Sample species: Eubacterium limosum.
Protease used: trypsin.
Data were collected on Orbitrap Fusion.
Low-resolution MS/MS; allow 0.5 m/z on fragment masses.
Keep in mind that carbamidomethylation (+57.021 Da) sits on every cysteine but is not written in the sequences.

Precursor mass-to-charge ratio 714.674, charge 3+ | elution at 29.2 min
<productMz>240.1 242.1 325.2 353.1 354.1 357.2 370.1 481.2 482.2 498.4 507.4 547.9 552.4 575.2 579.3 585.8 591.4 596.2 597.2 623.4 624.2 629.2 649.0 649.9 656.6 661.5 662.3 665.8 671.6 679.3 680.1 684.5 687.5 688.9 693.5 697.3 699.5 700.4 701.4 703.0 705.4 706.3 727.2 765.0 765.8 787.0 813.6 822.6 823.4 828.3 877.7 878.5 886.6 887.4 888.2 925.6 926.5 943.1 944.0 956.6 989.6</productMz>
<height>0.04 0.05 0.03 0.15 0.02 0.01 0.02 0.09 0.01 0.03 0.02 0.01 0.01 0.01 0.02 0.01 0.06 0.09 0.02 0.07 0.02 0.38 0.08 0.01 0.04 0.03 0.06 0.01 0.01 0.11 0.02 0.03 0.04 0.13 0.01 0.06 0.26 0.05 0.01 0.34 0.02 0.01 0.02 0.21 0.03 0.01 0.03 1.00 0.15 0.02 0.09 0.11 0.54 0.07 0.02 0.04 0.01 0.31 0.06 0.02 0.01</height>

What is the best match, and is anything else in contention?
EQLQDMTDSVTDKVNQYK
Assignment confidence: confident, 99%
Other contenders: none in contention

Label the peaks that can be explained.
498.4: y8^2+ | 649.0: y11^2+ +DSV | 699.5: y12^2+ +T | 765.0: y13^2+ +M | 822.6: y14^2+ +D | 886.6: y15^2+ +Q | 943.1: y16^2+ +L | 629.2: y16^3+ | 240.1: b2-H2O | 353.1: b3-H2O | 596.2: b5-H2O | 828.3: b7-H2O | 481.2: b4-H2O or b8^2+ | 354.1: b3-H2O isotope

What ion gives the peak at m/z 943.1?
The peak at m/z 943.1 is y16^2+: the last 16 residues (LQDMTDSVTDKVNQYK), charge 2+.

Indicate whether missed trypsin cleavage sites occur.
1, namely after K13.

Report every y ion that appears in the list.
y8, y11, y12, y13, y14, y15 and y16.